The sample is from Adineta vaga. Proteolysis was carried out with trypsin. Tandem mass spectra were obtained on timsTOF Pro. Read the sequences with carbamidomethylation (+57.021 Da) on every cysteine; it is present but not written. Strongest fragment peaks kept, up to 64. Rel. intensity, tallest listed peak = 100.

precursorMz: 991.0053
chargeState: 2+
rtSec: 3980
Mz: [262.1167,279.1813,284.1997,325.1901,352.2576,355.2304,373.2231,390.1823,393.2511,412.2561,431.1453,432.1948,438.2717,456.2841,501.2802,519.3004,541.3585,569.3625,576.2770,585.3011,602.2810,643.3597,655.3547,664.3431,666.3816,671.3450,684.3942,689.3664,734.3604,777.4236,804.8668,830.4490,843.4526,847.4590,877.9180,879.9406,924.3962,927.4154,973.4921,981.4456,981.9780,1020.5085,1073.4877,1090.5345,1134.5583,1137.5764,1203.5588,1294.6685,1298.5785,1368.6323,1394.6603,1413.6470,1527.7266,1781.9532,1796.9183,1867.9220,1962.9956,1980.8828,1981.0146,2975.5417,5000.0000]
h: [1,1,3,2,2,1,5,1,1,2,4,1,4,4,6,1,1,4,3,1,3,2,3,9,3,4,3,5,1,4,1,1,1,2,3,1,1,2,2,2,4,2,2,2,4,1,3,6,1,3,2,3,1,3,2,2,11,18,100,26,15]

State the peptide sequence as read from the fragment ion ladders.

Charge 2+ and m/z 991.0053 put the neutral mass of the precursor at 1979.996 Da.

Stepping through the y ions from the C-terminus, beginning from water plus a proton (19.018):
y 373.2231: +354.2053 = a stretch of undetermined residues
y 501.2802: +128.0571 = Q
y 664.3431: +163.0629 = Y
y 777.4236: +113.0805 = L/I
y 1020.5085: +243.0849 = tentatively D + Q, or E + N, or G + W, order unknown
y 1134.5583: +114.0498 = N
y 1867.9220: +733.3637 = a stretch of undetermined residues
Mass difference, last y ion to MH+: 113.08 = L/I

b series, N-terminal end first, starting from the mass of a proton (1.007):
b 284.1997: +283.1924 = a stretch of undetermined residues
b 355.2304: +71.0307 = A
b 456.2841: +101.0537 = T
b 569.3625: +113.0784 = L/I
b 684.3942: +115.0317 = D
b 847.4590: +163.0648 = Y
b 1090.5345: +243.0755 = tentatively D + Q, or E + N, order unknown

Joining the ladders at b 284.1997 and y 1867.9220: 170.11 = tentatively A + V, or G + L/I, order unknown
Joining the ladders at b 1090.5345 and y 1020.5085: 129.03 = E
Joining the ladders at b 1090.5345 and y 777.4236: 114.05 = N

These steps get as far as L<170.11>ATLDYNENLYQ<354.2053>, leaving the gaps open. Any L could be I.

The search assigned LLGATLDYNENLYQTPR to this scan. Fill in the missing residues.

The gap of 170.11 is LG, calculated 170.106.
The gap of 354.2053 is TPR, calculated 354.202.
The whole peptide comes to 1979.995 Da, against 1979.996 measured.

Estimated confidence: 0.99
Fragment ions: y3 = 373.2231, y4 = 501.2802, y5 = 664.3431, y6 = 777.4236, y8 = 1020.5085, y9 = 1134.5583, y15²⁺ = 877.9180, y16 = 1867.9220, b3 = 284.1997, b4 = 355.2304, b5 = 456.2841, b6 = 569.3625, b7 = 684.3942, b8 = 847.4590, b10 = 1090.5345, y11-H2O = 1394.6603, b5-H2O = 438.2717, b7-H2O = 666.3816, prec = 1981.0146